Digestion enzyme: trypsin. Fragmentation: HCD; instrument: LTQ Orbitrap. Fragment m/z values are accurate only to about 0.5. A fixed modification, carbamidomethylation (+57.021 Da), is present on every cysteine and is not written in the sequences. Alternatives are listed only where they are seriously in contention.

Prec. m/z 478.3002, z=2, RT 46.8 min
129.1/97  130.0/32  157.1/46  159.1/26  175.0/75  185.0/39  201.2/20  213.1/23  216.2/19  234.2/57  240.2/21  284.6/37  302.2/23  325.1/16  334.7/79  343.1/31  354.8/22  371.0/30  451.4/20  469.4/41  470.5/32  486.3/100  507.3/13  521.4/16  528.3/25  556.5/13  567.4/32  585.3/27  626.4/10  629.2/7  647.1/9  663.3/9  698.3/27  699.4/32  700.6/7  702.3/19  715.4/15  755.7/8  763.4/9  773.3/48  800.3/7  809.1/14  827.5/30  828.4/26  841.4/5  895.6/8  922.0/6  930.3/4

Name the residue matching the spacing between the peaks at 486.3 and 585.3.
The gap comes to 99.0. The residue that fits is valine (V), residue mass 99.1.

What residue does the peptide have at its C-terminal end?
Arginine (R)

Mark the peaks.
486.3 (y_4), 175.0 (y_1), 157.1 (y_1-H2O), 469.4 (precursor-H2O^2), 567.4 (b_5), 343.1 (a_3), 827.5 (y_7), 371.0 (b_3), 585.3 (y_5), 698.3 (y_6), 240.2 (b_2-H2O), 663.3 (b_6-NH3), 763.4 (b_7-H2O)

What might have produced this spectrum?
{"KELVPITR": "99%"}

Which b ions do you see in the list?
b3 and b5.

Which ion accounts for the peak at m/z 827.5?
Ion y_7 is the peak at m/z 827.5: the last 7 residues (ELVPITR), charge 1+.

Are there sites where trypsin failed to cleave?
No cut occurred after K1, so the count is 1.

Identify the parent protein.
Plexin-A1b isoform X1 (plxna1b, A0AC58JRL3), residues 616 to 623.